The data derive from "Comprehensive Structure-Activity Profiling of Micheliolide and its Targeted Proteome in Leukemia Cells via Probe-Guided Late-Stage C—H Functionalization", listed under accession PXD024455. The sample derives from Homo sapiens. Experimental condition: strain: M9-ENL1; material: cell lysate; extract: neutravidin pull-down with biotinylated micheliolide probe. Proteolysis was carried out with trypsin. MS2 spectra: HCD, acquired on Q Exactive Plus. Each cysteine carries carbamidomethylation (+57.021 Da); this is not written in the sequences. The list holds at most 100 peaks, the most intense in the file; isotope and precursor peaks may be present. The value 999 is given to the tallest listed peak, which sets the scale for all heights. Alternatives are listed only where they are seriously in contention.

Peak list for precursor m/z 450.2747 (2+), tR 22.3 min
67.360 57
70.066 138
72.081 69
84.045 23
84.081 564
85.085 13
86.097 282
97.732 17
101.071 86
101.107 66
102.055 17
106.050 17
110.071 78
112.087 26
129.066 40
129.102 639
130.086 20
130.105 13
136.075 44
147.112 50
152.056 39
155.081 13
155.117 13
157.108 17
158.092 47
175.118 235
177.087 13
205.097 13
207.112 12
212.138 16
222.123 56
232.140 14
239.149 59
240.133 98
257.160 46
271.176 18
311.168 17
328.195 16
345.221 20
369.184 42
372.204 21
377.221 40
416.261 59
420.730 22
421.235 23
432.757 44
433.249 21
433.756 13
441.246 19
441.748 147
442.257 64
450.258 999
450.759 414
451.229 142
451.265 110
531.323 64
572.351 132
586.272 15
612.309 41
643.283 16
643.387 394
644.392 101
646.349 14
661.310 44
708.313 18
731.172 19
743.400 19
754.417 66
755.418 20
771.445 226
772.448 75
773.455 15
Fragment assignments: y1 = 175.118 | y2 = 232.140 | y3 = 345.221 | y4 = 416.261 | y6 = 572.351 | y7 = 643.387 | y8 = 771.445 | b2 = 257.160 | b3 = 328.195 | y1-H2O = 157.108 | y1-NH3 = 158.092 | y8-NH3 = 754.417 | b2-H2O = 239.149 | b2-NH3 = 240.133 | b3-NH3 = 311.168 | a1 = 101.107 | AG internal = 129.066 | imm V = 72.081 | imm Q-NH3 = 84.045 | imm K-NH3 = 84.081 | imm L/I = 86.097 | imm Q = 101.071 | imm R-NH3 = 112.087 | imm K-NH3 M+1 = 85.085 | y7 M+1 = 644.392 | y8-NH3 M+1 = 755.418 | y8 M+1 = 772.448 | y8 M+2 = 773.455
Peptide: KQAGVAIGR 99%
Mods: none; Molecular formula: C38H70N14O11; Precursor mass error: -0.0 ppm; Protein: PHD finger-like domain-containing protein 5A (PHF5A, Q7RTV0); Protein positions: 13-21; Taxon: Homo sapiens; Observed mass: 898.535 Da